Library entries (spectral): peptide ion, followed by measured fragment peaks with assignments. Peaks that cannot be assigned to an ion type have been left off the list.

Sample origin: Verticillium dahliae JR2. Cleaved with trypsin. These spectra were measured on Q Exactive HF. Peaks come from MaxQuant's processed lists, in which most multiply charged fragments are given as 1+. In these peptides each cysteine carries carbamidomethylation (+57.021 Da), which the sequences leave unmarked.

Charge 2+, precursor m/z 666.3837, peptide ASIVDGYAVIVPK
#1 129.10  26 y1-H2O
#2 130.09  4 y1-NH3
#3 131.08  4 a2
#4 136.08  31 imm Y
#5 141.07  4 b2-H2O
#6 143.12  13 int AV-CO
#7 147.11  22 y1
#8 159.08  12 b2
#9 171.11  6 int AV
#10 173.13  13 int SI-CO
#11 185.17  24 int IV-CO
#12 187.11  3 int VD-CO
#13 197.13  4 int VP
#14 201.12  7 int SI
#15 213.16  7 int IV
#16 215.10  3 int VD
#17 226.15  19 y2-H2O
#18 244.17  81 y2
#19 254.15  100 b3-H2O
#20 272.16  29 b3
#21 284.20  7 int AVI
#22 292.13  7 int GYA
#23 328.19  4 int IVD
#24 336.12  4 int DGY
#25 343.23  32 y3
#26 383.27  3 int AVIV
#27 391.20  16 int GYAV
#28 407.16  18 int DGYA
#29 435.19  3 int VDGY
#30 456.32  13 y4
#31 626.42  7 y6
#32 846.51  23 y8
#33 961.53  49 y9
#34 1060.60  31 y10
Estimated confidence: high

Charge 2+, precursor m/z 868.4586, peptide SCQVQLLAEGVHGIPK
#1 129.10  56 y1-H2O
#2 130.09  9 y1-NH3
#3 147.11  28 y1
#4 200.14  7 int QV-CO
#5 226.16  9 y2-H2O
#6 228.13  11 int QV
#7 244.17  100 y2
#8 248.07  57 b2
#9 289.10  17 int CQ
#10 308.17  20 int HGI
#11 356.19  8 int QVQ
#12 376.13  76 b3
#13 414.27  9 y4
#14 475.20  44 b4
#15 551.33  26 y5
#16 603.25  8 b5
#17 707.42  22 y7
#18 836.46  26 y8
#19 907.50  61 y9
#20 1020.58  80 y10
#21 1133.67  46 y11
#22 1244.69  28 y12-NH3
#23 1261.73  61 y12
#24 1360.78  27 y13
#25 1379.67  14 b13
Estimated confidence: high

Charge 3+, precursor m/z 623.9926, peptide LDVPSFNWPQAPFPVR
#1 157.10  5 int PS-CO
#2 159.09  27 imm W
#3 167.08  3 int PS-H2O
#4 169.13  3 int VP-CO
#5 175.12  8 y1
#6 185.09  7 int PS
#7 197.13  3 int VP
#8 198.12  4 int PQ-CO
#9 201.12  11 a2
#10 207.11  2 int SF-CO
#11 217.10  2 int SF-H2O
#12 217.13  10 int PF-CO
#13 226.12  17 int PQ
#14 229.12  25 b2
#15 235.11  2 int SF
#16 245.13  5 int PF
#17 273.14  2 int NW-CO
#18 297.16  10 int PQA
#19 301.13  3 int NW
#20 308.18  2 y5^2
#21 314.15  3 int PSF-H2O
#22 328.19  5 b3
#23 332.16  5 int PSF
#24 354.21  13 y3-NH3
#25 371.24  26 y3
#26 446.20  21 int PSFN
#27 456.26  2 y8^2
#28 518.31  9 y4
#29 541.28  2 int PQAPF
#30 598.34  3 y5-NH3
#31 615.36  100 y5
#32 632.28  13 int PSFNW
#33 686.40  35 y6
#34 797.43  6 y7-NH3
#35 814.46  18 y7
#36 911.51  94 y8
#37 1097.58  6 y9
#38 1211.64  2 y10
#39 1445.74  2 y12
Estimated confidence: high

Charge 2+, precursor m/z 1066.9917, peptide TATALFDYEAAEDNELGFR
#1 155.08  4 b2-H2O
#2 157.14  3 int AL-CO
#3 173.09  27 b2
#4 175.12  16 y1
#5 185.13  4 int AL
#6 256.13  42 b3-H2O
#7 268.17  10 int TAL-H2O
#8 274.14  18 b3
#9 286.18  11 int TAL
#10 317.18  4 a4
#11 327.17  49 b4-H2O
#12 345.18  30 b4
#13 376.19  4 int LFD
#14 379.21  16 y3
#15 430.27  5 a5
#16 440.25  24 b5-H2O
#17 447.22  4 int ALFD
#18 458.26  18 b5
#19 475.27  3 y4-NH3
#20 492.29  18 y4
#21 587.32  10 b6-H2O
#22 603.33  3 y5-H2O
#23 621.34  4 y5
#24 702.34  3 b7-H2O
#25 735.38  51 y6
#26 850.41  26 y7
#27 979.45  36 y8
#28 1050.49  73 y9
#29 1121.53  95 y10
#30 1250.56  73 y11
#31 1413.63  83 y12
#32 1528.66  100 y13
#33 1675.72  88 y14
#34 1788.80  24 y15
Estimated confidence: high

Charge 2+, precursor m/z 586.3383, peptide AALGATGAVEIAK
#1 84.08  8 imm K-NH3
#2 86.10  100 imm L/I
#3 115.09  19 a2
#4 129.10  12 y1-H2O
#5 130.09  5 y1-NH3
#6 143.08  26 b2
#7 143.12  6 int LG-CO
#8 147.11  11 y1
#9 155.08  5 int AT-H2O
#10 157.13  10 int AL-CO
#11 171.11  26 int LG
#12 173.09  6 int AT
#13 185.13  5 int AL
#14 200.14  6 y2-H2O
#15 218.15  16 y2
#16 228.14  4 int GAV
#17 229.12  5 int VE
#18 230.11  10 int GAT
#19 242.15  20 int ALG
#20 256.17  10 b3
#21 285.19  8 a4
#22 301.15  5 int ATGA
#23 313.19  16 b4
#24 329.18  6 int TGAV
#25 331.23  17 y3
#26 343.20  6 int LGAT
#27 357.18  14 int GAVE
#28 421.24  5 y9-H2O^2
#29 442.27  6 y4-H2O
#30 449.75  4 y10-H2O^2
#31 460.28  22 y4
#32 559.35  12 y5
#33 630.38  9 y6
#34 687.40  50 y7
#35 788.45  60 y8
#36 859.49  20 y9
#37 898.50  9 y10-H2O
#38 916.51  86 y10
#39 1029.60  11 y11
Estimated confidence: high

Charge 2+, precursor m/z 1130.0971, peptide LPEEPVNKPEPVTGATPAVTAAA
#1 169.10  35 int PA
#2 173.09  4 int AT
#3 183.15  6 a2
#4 199.11  4 int TP
#5 211.14  4 b2
#6 227.10  24 int PE
#7 244.13  4 int TAA
#8 268.17  38 int PAV
#9 270.15  6 int ATP
#10 340.19  7 b3
#11 343.20  7 int AVTA
#12 356.15  31 int PEE
#13 369.21  34 int TPAV
#14 439.27  15 int PVNK
#15 440.25  21 int PAVTA
#16 452.25  4 int KPEP
#17 469.23  32 b4
#18 511.29  17 int PAVTAA
#19 527.28  4 int PVTGAT
#20 552.27  5 int PEEPV
#21 566.29  4 b5
#22 600.33  41 y7
#23 665.36  27 b6
#24 683.38  4 y8-H2O
#25 779.40  6 b7
#26 830.44  5 b16^2
#27 907.49  28 b8
#28 1133.58  21 b10
#29 1329.70  17 b12
#30 1430.76  6 b13
#31 1558.80  14 b15
#32 1641.84  36 b16-H2O
#33 1659.85  100 b16
#34 1790.94  6 y19
Estimated confidence: high